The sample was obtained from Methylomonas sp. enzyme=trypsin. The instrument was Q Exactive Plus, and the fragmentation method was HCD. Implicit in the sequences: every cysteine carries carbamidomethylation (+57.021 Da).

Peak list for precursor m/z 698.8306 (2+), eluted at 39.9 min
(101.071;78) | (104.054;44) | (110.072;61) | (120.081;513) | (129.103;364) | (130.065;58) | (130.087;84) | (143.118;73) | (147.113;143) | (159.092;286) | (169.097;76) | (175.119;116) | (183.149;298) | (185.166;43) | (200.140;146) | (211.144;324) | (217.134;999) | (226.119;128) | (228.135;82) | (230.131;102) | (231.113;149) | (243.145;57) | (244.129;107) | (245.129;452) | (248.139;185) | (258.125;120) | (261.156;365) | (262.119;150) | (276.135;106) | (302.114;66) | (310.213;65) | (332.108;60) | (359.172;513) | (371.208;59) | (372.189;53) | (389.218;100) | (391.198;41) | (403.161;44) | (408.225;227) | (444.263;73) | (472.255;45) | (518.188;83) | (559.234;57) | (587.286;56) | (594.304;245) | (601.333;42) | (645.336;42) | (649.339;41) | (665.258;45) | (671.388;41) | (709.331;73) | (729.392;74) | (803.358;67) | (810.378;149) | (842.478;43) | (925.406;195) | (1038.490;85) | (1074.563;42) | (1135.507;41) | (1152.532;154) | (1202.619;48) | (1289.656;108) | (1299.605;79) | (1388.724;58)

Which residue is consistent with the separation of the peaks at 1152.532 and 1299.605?
It works out to 147.073, which fits phenylalanine (F) (residue mass 147.068).

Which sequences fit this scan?
PFNIDTDWFNK 99%

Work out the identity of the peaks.
120.081 [immonium F], 129.103 [y1-H2O], 130.087 [y1-NH3], 147.113 [y1], 159.092 [immonium W], 200.140 [int. NI-CO], 217.134 [a2], 228.135 [int. NI], 243.145 [y2-H2O], 244.129 [y2-NH3], 245.129 [b2], 261.156 [y2], 262.119 [int. FN], 302.114 [int. DW], 332.108 [int. DTD], 359.172 [b3], 391.198 [y3-NH3], 403.161 [int. TDW], 408.225 [y3], 444.263 [a4], 472.255 [b4], 518.188 [int. DTDW], 587.286 [b5], 594.304 [y4], 709.331 [y5], 803.358 [b7], 810.378 [y6], 925.406 [y7], 1038.490 [y8], 1135.507 [y9-NH3], 1152.532 [y9], 1299.605 [y10]

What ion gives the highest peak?
Ion a2 is the peak at m/z 217.134: the first 2 residues (PF), charge 1+, minus CO.

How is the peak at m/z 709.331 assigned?
The peak at m/z 709.331 belongs to y5, i.e. the last 5 residues (DWFNK), charge 1+.

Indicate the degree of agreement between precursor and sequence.
By calculation the m/z is 698.8302, which means an error of +0.5 ppm.